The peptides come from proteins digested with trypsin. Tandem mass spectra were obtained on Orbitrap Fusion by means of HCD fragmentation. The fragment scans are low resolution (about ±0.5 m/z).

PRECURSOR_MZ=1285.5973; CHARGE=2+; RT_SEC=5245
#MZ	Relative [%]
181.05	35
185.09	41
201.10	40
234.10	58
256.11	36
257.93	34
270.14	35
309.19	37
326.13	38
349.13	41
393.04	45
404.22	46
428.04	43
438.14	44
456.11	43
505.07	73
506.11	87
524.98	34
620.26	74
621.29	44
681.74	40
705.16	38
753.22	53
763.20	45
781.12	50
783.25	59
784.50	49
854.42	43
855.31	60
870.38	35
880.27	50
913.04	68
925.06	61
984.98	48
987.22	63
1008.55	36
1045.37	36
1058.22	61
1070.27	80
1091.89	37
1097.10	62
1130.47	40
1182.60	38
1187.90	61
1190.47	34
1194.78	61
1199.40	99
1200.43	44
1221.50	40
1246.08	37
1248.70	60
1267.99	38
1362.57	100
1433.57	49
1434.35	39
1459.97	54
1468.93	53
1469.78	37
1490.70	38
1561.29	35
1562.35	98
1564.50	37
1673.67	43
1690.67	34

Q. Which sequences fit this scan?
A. AEGPTPDIVQEAYESEAYDTGISK
Confidence: confident

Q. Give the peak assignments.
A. y2 +SK at 234.10, y4 +GI at 404.22, y5 +T at 505.07, y6 +D at 620.26, y7 +Y at 783.25, y8 +A at 854.42, y10 +SE at 1070.27, y11 +E at 1199.40, y12 +Y at 1362.57, y12++ at 681.74, y13 +A at 1433.57, y14 +E at 1562.35, y15 +Q at 1690.67, b2 +AE at 201.10, b3 +G at 257.93, b5 +PT at 456.11, b8 +PDI at 781.12, b9 +V at 880.27, b10 +Q at 1008.55, b5-H2O at 438.14, b8-H2O at 763.20, y11 M+1 at 1200.43

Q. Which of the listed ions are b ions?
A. b2, b3, b5, b8, b9 and b10.

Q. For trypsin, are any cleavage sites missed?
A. The peptide contains none.